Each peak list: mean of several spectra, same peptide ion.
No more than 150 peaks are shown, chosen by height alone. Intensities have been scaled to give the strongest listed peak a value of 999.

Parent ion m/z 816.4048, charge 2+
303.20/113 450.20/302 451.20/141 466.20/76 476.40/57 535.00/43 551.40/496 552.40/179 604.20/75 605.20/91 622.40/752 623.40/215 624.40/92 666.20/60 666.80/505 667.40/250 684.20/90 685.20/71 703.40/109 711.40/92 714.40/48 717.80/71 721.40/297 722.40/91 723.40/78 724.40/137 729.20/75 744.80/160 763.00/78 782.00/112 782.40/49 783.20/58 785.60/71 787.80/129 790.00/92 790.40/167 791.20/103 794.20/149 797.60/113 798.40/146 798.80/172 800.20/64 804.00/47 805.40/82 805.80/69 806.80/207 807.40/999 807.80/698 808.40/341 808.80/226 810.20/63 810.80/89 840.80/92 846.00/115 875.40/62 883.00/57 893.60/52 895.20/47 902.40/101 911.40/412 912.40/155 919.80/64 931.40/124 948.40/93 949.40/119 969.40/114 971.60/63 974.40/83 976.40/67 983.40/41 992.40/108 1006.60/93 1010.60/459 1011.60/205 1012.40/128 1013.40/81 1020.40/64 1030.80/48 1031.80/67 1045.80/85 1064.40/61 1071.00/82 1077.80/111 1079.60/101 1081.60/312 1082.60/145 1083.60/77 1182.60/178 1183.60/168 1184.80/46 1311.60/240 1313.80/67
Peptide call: Q[Gln->pyro-Glu]STPSAEQVVATFQR
Confidence: 99%
Could also be: none in contention
PTMs: cyclisation to pyroglutamate on Q1 | Theoretical neutral mass: 1630.7951 Da | Residues the ladder does not order: Q1-T3, P4-A6, Q8-V9, Q14-R15
Peak labels: [(303.20, "y2+"), (450.20, "y3+"), (466.20, "b5-H2O+"), (551.40, "y4+"), (552.40, "y4+ iso1"), (622.40, "y5+"), (623.40, "y5+ iso1"), (666.20, "b7-H2O+"), (666.80, "y12++"), (684.20, "b7+"), (703.40, "y6-H2O+"), (721.40, "y6+"), (722.40, "y6+ iso1"), (807.40, "prec-H2O++"), (893.60, "b9-H2O+"), (911.40, "b9+"), (912.40, "b9+ iso1"), (948.40, "y8+"), (992.40, "b10-H2O+"), (1010.60, "b10+"), (1011.60, "b10+ iso1"), (1064.40, "b11-NH3+"), (1077.80, "y9+"), (1081.60, "b11+"), (1082.60, "b11+ iso1"), (1182.60, "b12+"), (1183.60, "b12+ iso1"), (1311.60, "b13-H2O+")]

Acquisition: Sample origin: Danio rerio. The fragments were produced by CID. Low-resolution MS/MS; allow 0.5 m/z on fragment masses.